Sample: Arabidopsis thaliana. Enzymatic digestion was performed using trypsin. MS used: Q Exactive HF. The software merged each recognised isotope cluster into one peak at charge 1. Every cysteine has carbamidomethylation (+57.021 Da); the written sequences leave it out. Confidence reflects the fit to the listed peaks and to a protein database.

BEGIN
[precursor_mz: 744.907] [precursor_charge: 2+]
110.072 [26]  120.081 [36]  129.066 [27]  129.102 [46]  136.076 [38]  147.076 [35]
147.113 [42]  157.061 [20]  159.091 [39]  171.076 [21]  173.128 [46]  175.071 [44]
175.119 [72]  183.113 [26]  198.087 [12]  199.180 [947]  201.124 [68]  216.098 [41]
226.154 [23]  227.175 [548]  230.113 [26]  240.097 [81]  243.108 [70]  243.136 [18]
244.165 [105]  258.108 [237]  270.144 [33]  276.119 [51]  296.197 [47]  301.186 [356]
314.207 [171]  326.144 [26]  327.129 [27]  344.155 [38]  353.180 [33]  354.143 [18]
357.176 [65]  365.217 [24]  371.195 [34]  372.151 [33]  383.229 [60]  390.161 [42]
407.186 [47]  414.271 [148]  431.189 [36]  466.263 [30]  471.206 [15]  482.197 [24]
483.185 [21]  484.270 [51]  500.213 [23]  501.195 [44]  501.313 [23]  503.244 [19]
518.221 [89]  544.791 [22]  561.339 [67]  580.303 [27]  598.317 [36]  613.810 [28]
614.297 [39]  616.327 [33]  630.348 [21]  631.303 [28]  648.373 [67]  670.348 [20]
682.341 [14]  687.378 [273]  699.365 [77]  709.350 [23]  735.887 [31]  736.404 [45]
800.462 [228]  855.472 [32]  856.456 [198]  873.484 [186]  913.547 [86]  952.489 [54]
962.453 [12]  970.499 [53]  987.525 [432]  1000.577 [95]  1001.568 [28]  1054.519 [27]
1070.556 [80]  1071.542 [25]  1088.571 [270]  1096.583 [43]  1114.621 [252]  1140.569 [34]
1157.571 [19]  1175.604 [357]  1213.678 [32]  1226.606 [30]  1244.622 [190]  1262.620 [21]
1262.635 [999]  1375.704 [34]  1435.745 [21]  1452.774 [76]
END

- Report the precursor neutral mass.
  1487.799 Da, where the mass equals 2 times (m/z − 1.00728).

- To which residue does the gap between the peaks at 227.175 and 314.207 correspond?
  The gap equals 87.032 and corresponds to serine (S), which has a residue mass of 87.032.

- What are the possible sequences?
  LLSSTNQPSFLGPK (99%)

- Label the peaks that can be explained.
  - y(1), 147.113
- y(2), 244.165
- y(3), 301.186
- y(4), 414.271
- y(5), 561.339
- y(6), 648.373
- y(8), 873.484
- y(9), 987.525
- y(10), 1088.571
- y(10)++, 544.791
- y(11), 1175.604
- y(12), 1262.635
- b(2), 227.175
- b(3), 314.207
- b(6), 616.327
- y(1)-H2O, 129.102
- y(2)-H2O, 226.154
- y(8)-H2O, 855.472
- y(8)-NH3, 856.456
- y(9)-NH3, 970.499
- y(10)-H2O, 1070.556
- y(10)-NH3, 1071.542
- y(12)-H2O, 1244.622
- b(3)-H2O, 296.197
- b(4)-H2O, 383.229
- b(6)-H2O, 598.317
- a(2), 199.180
- int. SS-CO, 147.076
- int. SS-H2O, 157.061
- int. LS-CO, 173.128
- int. SS, 175.071
- int. LS-H2O, 183.113
- int. TN-H2O, 198.087
- int. LS, 201.124
- int. TN, 216.098
- int. NQ, 243.108
- int. SST-H2O, 258.108
- int. SST, 276.119
- int. TNQ-H2O, 326.144
- int. TNQ, 344.155
- int. SSTN, 390.161
- int. STNQ, 431.189
- imm. F, 120.081

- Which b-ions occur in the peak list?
  b2, b3 and b6.

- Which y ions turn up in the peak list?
  y1, y2, y3, y4, y5, y6, y8, y9, y10, y11 and y12.

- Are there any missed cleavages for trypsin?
  None.

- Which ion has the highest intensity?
  Identity of m/z 1262.635: y(12) - the last 12 residues (SSTNQPSFLGPK), charge 1+.